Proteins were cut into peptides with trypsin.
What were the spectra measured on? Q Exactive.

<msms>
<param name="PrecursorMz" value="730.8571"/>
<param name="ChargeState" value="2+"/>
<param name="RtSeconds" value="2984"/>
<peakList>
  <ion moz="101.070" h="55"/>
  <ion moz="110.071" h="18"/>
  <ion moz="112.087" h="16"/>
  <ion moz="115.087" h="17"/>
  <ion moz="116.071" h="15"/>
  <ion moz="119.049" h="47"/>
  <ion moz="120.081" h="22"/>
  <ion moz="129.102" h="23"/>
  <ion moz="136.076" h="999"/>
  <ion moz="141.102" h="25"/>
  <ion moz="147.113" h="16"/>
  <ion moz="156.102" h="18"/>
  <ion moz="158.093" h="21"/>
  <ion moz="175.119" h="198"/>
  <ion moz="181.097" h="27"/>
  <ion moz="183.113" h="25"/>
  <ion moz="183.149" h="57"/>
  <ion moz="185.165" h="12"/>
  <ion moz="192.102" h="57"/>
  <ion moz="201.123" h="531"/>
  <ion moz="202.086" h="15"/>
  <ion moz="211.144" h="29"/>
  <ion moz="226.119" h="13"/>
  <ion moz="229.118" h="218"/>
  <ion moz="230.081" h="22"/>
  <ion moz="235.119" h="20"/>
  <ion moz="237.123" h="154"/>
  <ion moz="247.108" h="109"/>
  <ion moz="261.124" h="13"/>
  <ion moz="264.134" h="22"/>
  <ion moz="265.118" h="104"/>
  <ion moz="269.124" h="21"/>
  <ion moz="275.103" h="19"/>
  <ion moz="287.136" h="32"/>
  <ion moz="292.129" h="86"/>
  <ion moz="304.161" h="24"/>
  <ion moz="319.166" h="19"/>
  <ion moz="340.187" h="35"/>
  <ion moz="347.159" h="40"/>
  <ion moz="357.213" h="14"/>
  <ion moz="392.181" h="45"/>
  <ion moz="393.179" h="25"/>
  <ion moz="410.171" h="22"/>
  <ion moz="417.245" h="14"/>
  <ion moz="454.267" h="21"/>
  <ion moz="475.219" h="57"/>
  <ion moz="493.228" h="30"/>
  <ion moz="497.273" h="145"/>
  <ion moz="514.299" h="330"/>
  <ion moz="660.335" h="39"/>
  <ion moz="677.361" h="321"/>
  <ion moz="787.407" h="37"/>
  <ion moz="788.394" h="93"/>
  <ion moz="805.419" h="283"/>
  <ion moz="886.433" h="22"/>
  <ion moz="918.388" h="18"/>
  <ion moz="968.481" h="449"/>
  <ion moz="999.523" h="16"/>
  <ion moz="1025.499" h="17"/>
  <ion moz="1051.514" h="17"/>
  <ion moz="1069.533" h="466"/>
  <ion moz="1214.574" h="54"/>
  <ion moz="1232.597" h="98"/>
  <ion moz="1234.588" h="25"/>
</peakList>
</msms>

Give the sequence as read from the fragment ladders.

At charge 2+, a precursor m/z of 730.8571 gives a neutral mass of 1459.700 Da.

y series, read from the C-terminus, starting from water plus a proton (19.018):
y1 175.119: +156.101 = R
y2 304.161: +129.042 = E
y3 417.245: +113.084 = L/I
y4 514.299: +97.054 = P
y5 677.361: +163.062 = Y
y6 805.419: +128.058 = Q
y7 968.481: +163.062 = Y
y8 1069.533: +101.052 = T
y9 1232.597: +163.064 = Y
What remains between the final y ion and the whole peptide (MH+)? 228.11 = possibly D + L/I, or E + V, or M + P

b fragments, read from the N-terminus, starting with one proton (1.007):
b2 229.118: +228.111 = possibly D + L/I, or E + V, or M + P
b3 392.181: +163.063 = Y
b4 493.228: +101.047 = T

These steps get as far as [228.111 Da]YTYQYPLER, leaving the gaps open. I and L are not distinguished.

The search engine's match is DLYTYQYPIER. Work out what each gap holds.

DL accounts for the 228.111 gap (calc. 228.111).
Whole peptide: calculated 1459.698 Da, measured 1459.700.

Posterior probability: 0.99
Peak labels: 175.119 y1, 304.161 y2, 417.245 y3, 514.299 y4, 677.361 y5, 805.419 y6, 968.481 y7, 1069.533 y8, 1232.597 y9, 229.118 b2, 392.181 b3, 493.228 b4, 158.093 y1-NH3, 287.136 y2-NH3, 497.273 y4-NH3, 660.335 y5-NH3, 787.407 y6-H2O, 788.394 y6-NH3, 1051.514 y8-H2O, 1214.574 y9-H2O, 475.219 b4-H2O, 201.123 a2, 183.149 internal PI-CO, 211.144 internal PI, 237.123 internal YT-CO, 247.108 internal YT-H2O, 261.124 internal YP, 264.134 internal YQ-CO, 265.118 internal YT, 292.129 internal YQ, 340.187 internal PIE, 393.179 internal TYQ, 101.070 imm(Q), 112.087 imm(R-NH3), 136.076 imm(Y)